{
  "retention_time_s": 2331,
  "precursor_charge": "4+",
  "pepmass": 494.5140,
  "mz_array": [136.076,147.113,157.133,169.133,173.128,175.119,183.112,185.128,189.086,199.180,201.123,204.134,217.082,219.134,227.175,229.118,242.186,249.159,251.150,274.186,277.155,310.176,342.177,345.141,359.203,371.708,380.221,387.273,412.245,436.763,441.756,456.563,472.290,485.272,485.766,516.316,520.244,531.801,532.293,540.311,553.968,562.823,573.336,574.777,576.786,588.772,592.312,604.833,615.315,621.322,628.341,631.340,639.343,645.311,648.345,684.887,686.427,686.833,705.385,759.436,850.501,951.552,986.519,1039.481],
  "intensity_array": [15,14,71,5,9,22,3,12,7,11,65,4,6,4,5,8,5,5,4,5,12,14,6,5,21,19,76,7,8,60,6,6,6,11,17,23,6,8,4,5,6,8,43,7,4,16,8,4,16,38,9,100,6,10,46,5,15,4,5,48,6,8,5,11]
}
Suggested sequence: ISDLHRESVDHLTIPSR
P(correct): 0.99
Other contenders: n/a
Modifications: none
Formula: C84H139N27O28
Error: -0.7 ppm
Organism: Homo sapiens
Assigned peaks:
173.13: a(2)
175.12: y(1)
183.11: b(2)-H2O
201.12: b(2)
342.18: y(3)-NH3
359.20: y(3)
412.25: y(7)^2+
472.29: y(4)
553.97: y(14)^3+
573.34: y(5)
576.79: b(10)^2+
592.31: y(15)^3+
621.32: y(16)^3+
645.31: b(11)^2+
686.43: y(6)
705.39: y(12)^2+
Probable co-eluting peptide: DLKDEIVR/2 at m/z 494.28, with b(2) 229.12, y(2) 274.19, y(3) 387.27, y(4) 516.32, y(5) 631.34, y(6) 759.44

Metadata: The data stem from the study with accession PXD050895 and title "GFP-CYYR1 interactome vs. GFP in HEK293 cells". The sample derives from Homo sapiens. Recorded for this sample: strain: HEK293; material: cell lysate; extract: GFP-Trap affinity pull-down. The proteins were cleaved with trypsin. These are HCD spectra acquired on Q Exactive HF-X.